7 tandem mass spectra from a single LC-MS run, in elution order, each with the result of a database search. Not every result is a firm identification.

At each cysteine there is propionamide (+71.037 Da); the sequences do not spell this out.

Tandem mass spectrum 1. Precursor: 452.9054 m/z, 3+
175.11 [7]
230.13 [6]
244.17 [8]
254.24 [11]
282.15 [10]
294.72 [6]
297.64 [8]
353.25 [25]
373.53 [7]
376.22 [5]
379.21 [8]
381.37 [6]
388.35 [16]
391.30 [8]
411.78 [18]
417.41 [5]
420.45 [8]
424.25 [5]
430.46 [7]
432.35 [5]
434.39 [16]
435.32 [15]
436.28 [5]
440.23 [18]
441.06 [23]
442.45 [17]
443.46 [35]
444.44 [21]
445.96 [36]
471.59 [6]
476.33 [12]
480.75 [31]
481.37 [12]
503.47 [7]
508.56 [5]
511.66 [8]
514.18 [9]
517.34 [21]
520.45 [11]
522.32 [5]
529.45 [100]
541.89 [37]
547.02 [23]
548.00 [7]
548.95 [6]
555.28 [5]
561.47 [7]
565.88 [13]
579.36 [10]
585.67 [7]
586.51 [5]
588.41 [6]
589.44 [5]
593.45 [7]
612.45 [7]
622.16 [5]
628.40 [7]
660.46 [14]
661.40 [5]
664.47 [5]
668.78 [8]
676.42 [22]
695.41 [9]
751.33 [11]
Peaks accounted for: no ion series assigned
Suggested sequence: unidentified
Neutral mass: 1355.694 Da

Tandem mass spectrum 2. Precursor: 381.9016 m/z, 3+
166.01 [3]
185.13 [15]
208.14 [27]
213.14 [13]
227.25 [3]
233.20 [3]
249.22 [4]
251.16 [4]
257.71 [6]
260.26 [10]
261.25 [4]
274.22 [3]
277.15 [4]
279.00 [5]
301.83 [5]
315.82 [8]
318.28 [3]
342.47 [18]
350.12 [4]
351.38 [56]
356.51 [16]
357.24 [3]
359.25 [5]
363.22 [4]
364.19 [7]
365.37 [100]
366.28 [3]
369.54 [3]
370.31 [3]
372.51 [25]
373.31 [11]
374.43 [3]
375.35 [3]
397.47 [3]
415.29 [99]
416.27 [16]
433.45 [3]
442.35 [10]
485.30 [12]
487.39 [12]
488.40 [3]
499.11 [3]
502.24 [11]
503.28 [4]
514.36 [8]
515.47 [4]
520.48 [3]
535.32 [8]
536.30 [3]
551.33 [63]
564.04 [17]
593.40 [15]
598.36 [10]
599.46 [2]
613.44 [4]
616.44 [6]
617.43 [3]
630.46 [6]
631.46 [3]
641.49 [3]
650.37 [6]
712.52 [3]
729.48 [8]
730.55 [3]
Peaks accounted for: 208.14 [y4^2] | 257.71 [y5^2] | 318.28 [y3] | 356.51 [b6-18^2] | 365.37 [b6^2] | 370.31 [b3] | 415.29 [y4] | 416.27 [y4 13C] | 442.35 [b8^2] | 514.36 [y5] | 630.46 [b5] | 631.46 [b5 13C] | 729.48 [b6] | 730.55 [b6 13C]
Suggested sequence: QKLFIVPGNK
Assignment confidence: moderate, 75%
Neutral mass: 1142.683 Da

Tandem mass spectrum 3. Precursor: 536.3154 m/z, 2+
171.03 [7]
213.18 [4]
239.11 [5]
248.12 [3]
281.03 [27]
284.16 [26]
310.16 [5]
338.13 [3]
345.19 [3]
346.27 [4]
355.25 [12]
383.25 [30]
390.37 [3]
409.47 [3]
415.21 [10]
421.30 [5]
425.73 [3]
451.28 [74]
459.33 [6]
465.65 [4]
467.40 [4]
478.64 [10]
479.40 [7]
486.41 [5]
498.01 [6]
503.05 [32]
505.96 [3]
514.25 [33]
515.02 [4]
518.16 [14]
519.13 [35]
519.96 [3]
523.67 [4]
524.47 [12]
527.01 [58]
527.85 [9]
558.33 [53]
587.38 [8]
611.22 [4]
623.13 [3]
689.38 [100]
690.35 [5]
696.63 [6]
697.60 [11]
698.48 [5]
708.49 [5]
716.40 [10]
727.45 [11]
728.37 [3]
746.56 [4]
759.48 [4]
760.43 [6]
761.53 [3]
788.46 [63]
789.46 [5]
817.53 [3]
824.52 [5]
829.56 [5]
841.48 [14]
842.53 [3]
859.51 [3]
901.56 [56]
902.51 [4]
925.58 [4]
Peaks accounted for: no ion series assigned
Suggested sequence: no peptide assigned
Neutral mass: 1070.616 Da

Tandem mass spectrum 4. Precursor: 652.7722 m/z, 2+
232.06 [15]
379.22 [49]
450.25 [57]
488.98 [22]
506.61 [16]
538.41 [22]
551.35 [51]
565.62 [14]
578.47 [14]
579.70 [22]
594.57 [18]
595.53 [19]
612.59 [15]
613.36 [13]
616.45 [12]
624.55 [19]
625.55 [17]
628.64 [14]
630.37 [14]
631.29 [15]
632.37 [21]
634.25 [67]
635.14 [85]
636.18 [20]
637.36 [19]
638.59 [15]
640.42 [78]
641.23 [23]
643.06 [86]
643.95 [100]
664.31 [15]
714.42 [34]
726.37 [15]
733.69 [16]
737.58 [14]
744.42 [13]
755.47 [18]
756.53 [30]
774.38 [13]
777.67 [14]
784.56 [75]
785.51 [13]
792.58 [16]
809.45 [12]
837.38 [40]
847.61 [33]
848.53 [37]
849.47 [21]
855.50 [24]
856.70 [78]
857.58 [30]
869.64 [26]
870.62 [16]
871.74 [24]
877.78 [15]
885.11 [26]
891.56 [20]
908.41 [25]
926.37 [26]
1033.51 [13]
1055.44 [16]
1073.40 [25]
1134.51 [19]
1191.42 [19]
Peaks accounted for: no ion series assigned
Suggested sequence: no peptide assigned
Neutral mass: 1303.530 Da

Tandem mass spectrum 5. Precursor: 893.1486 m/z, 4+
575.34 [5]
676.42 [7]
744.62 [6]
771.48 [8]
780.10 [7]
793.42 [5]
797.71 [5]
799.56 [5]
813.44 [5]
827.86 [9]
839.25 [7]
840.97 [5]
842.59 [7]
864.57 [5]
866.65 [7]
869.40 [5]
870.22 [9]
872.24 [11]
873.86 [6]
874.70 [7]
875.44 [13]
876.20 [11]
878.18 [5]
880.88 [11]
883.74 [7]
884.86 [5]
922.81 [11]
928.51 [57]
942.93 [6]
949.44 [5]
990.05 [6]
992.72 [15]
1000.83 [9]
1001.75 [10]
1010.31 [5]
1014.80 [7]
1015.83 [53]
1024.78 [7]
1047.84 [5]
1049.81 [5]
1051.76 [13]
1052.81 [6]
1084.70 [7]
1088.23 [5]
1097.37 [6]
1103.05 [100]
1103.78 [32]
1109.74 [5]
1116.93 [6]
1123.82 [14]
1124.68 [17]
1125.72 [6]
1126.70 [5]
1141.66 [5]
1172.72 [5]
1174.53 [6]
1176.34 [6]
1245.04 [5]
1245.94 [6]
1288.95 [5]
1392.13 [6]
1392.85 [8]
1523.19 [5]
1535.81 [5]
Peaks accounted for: no ion series assigned
Suggested sequence: unknown
Neutral mass: 3568.565 Da

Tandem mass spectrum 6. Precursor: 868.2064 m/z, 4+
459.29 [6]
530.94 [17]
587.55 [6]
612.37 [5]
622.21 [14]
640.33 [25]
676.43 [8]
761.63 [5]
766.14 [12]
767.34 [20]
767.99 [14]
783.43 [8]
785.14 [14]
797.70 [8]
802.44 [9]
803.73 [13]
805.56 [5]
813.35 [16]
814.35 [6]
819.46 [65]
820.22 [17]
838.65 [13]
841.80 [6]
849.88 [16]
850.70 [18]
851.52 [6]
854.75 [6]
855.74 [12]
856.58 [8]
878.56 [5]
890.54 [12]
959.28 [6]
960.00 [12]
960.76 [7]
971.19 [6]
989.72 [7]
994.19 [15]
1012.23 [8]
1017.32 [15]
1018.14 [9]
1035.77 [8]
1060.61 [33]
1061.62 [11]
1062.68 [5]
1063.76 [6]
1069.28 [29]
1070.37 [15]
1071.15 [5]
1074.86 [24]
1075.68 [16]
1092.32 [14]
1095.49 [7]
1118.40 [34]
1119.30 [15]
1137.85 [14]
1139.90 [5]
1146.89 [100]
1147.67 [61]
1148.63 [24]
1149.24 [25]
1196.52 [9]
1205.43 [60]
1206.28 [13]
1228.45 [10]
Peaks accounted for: no ion series assigned
Suggested sequence: not identified
Neutral mass: 3468.796 Da

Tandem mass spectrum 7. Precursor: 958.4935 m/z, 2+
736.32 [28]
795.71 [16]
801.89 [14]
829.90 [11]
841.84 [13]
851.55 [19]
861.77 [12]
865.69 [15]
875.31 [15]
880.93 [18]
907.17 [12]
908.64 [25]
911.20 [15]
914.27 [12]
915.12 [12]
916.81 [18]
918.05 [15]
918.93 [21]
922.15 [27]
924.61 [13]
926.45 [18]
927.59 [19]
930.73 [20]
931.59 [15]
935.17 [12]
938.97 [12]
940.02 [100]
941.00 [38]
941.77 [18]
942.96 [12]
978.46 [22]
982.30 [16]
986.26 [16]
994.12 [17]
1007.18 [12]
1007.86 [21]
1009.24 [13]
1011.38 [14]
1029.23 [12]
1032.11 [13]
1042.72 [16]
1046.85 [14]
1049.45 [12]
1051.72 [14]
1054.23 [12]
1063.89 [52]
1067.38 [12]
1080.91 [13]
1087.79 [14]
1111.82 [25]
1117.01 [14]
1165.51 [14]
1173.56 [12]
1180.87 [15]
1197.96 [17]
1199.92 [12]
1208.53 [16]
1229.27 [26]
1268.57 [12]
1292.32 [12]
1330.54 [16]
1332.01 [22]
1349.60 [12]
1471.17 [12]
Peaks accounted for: no ion series assigned
Suggested sequence: unknown
Neutral mass: 1914.972 Da

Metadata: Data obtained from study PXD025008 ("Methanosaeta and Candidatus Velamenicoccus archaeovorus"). Experimental condition: run type: fraction series; organism: Methanosaeta and Candidatus Velamenicoccus archaeovorus (enrichment culture); material: cells; medium: methanogenic medium with limonene as carbon source; fraction: gel slice 10. Proteins were subjected to digestion with trypsin. Instrument = LTQ Orbitrap Velos; fragmentation = CID. Expect fragment mass errors of up to 0.5 m/z.